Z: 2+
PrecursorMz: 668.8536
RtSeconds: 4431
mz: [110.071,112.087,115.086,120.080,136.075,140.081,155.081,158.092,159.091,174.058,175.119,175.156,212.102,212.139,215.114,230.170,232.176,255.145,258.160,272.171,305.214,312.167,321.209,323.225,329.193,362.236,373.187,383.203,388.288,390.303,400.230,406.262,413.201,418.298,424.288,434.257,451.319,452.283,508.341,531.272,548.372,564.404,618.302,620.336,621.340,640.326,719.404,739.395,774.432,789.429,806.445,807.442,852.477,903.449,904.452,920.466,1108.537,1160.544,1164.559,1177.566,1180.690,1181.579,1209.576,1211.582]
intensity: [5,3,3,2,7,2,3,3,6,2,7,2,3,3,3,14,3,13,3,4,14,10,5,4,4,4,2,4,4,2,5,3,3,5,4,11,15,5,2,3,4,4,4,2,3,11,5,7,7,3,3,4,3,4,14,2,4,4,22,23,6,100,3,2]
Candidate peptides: {"[TMTpro]-EWVSMAGPR": 0.99}
Modified residues: a TMTpro tag on the N-terminus
Molecular formula: C53[13C]7H94N14[15N]2O16S
Intensity explained: 24%
Bonds covered: 8 of 8
Organism: Mus musculus
Fragment ions:
| m/z | ion |
|---|---|
| 305.214 | whole tag |
| 255.145 | y2-17 |
| 434.257 | b1 |
| 312.167 | y3-17 |
| 175.119 | y1 |
| 159.091 | imm(W) |
| 400.230 | y4 |
| 719.404 | b3 |
| 383.203 | y4-17 |
| 903.449 | y8 |
| 618.302 | y6 |
| 272.171 | y2 |
| 329.193 | y3 |
| 158.092 | y1-17 |
| 406.262 | a1 |
| 531.272 | y5 |
| 112.087 | imm(R-17) |
| 620.336 | b2 |
| 373.187 | int(WVS) |

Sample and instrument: Sample species: Mus musculus. Experimental condition: material: chondrocytes; extract: total protein (unenriched); fraction: 07. Protease: trypsin. Spectra were acquired on Orbitrap Fusion Lumos.